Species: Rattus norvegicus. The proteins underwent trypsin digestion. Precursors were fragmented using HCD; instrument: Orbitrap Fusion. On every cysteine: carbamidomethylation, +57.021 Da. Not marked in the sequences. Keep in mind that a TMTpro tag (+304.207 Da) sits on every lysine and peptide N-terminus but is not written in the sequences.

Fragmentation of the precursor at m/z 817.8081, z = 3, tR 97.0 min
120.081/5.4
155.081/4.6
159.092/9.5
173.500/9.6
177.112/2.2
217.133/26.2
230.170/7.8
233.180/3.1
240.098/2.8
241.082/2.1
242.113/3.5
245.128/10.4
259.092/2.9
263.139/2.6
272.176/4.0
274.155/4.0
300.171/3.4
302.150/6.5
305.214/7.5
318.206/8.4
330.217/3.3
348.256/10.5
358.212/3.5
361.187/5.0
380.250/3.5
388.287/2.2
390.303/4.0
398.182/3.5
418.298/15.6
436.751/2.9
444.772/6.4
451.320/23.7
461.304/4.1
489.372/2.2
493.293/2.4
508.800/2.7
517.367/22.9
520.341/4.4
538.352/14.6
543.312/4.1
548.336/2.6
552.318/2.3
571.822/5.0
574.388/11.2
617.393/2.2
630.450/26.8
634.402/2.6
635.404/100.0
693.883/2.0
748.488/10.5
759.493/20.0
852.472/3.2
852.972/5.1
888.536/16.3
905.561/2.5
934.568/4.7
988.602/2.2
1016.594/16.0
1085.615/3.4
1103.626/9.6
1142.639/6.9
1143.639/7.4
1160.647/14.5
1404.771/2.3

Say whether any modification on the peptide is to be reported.
Modifications to report: none.

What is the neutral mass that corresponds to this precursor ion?
With 1.00728 as the proton mass, (m/z − 1.00728) × 3 = 2450.402 Da.

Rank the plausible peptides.
LVIEEQSGPFIWIPSK
Probability correct: 0.99

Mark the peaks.
635.404 y3; 630.450 b3; 217.133 internal PF-CO; 451.320 y1; 517.367 b2; 759.493 b4; 888.536 b5; 1016.594 b6; 418.298 b1; 538.352 y2; 1160.647 b8; 748.488 y4; 245.128 internal PF; 1103.626 b7; 159.092 imm. W; 318.206 y3^2+; 305.214 tag ion; 1143.639 b8-H2O isotope; 1142.639 b8-H2O; 302.150 internal GPF; 120.081 imm. F; 934.568 y5; 155.081 internal GP; 520.341 y2-H2O; 272.176 internal IW-CO; 390.303 a1; 358.212 internal PFI; 242.113 internal SGP; 1085.615 b7-H2O; 300.171 internal IW; 259.092 internal EE; 1404.771 b10; 617.393 y3-H2O; 489.372 a2; 988.602 a6; 241.082 internal EE-H2O

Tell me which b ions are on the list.
b1, b2, b3, b4, b5, b6, b7, b8 and b10.

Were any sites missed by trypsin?
None.

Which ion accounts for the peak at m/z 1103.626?
The peak at m/z 1103.626 is the ion b7, which here means the first 7 residues (LVIEEQS), charge 1+.